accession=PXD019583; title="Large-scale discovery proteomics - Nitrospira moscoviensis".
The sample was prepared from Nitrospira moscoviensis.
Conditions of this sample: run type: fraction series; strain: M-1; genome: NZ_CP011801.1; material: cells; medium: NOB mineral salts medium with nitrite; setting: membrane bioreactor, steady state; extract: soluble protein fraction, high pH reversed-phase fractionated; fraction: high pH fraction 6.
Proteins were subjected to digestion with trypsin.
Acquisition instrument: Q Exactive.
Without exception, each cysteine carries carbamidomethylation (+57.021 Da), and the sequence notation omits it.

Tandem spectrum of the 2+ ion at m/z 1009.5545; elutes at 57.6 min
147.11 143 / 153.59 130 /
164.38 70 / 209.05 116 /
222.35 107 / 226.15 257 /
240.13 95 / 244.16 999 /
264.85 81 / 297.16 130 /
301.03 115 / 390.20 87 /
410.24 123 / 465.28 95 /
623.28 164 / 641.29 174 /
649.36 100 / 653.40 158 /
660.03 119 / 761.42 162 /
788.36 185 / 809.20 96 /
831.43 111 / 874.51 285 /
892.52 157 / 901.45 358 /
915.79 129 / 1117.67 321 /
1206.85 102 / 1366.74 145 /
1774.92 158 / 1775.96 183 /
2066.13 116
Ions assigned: [(147.11, "y1+ +K"), (244.16, "y2+ +P"), (653.40, "y7+"), (892.52, "y10+ +PAA"), (1117.67, "y12+ +PK"), (641.29, "b5+"), (788.36, "b6+ +F"), (901.45, "b7+ +L"), (831.43, "b16++"), (1774.92, "b17+ +I"), (226.15, "y2-H2O+"), (623.28, "b5-H2O+"), (240.13, "internal PAA"), (297.16, "internal APAG"), (390.20, "internal EFL"), (410.24, "internal PAGAI"), (465.28, "internal PKPAA")]
Call: YGYKEFLPKPAAPAGAIPK
P(correct): 90%
PTMs: none | Chemical formula: C98H148N22O24 | Mass error: -4.6 ppm | Matched intensity: 64% | Bonds covered: 8 of 18 | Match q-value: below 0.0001 | Source protein: 2-oxoacid:ferredoxin oxidoreductase, beta subunit (forB, A0A0K2G8D4) | Protein positions: 280-298 | Species: Nitrospira moscoviensis | Neutral mass: 2017.094 Da | Order not fixed by the main ion series: Y1-E5, P8-K9, P10-A12, P13-A16